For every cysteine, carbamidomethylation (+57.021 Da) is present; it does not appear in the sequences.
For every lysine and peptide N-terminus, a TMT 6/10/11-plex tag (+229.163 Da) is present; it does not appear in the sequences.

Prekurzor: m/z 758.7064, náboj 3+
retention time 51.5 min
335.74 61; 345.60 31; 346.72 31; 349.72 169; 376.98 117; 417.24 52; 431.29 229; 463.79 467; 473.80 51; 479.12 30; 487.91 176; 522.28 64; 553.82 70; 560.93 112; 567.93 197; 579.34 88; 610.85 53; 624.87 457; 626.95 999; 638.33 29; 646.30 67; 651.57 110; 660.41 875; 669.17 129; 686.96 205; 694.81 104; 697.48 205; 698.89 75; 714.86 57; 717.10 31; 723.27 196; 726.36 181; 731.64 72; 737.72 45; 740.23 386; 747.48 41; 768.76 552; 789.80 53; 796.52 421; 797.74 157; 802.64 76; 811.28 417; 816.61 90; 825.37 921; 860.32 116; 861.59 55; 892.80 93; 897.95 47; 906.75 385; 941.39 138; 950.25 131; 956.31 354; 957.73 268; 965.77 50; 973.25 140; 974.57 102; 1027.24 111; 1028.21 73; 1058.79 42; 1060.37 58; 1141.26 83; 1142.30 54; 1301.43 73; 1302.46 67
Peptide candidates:
- DGTGHYLCNACGLYSK | firm, 99%
Modified residues: only the fixed ones; Mass error: -0.0 ppm; Bond coverage: 10 of 15; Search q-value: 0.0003; Protein's organism: Homo sapiens; Precursor neutral mass: 2273.097 Da
Matched peaks: b13++ = 825.37 | b12++ = 768.76 | y5+ = 796.52 | b11++ = 740.23 | b14++ = 906.75 | y6+ = 956.31 | b5+ = 697.48 | b15++ = 950.25 | b6+ = 860.32 | y9++ = 651.57 | y10-H2O++ = 698.89 | y15++ = 965.77

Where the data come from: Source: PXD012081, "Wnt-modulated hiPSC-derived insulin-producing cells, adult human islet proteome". The biological material was derived from Homo sapiens. enzyme=trypsin. The peptide ions were fragmented by CID; the mass spectrometer was Orbitrap Fusion. Fragments were measured at unit resolution, so match them within 0.5 m/z.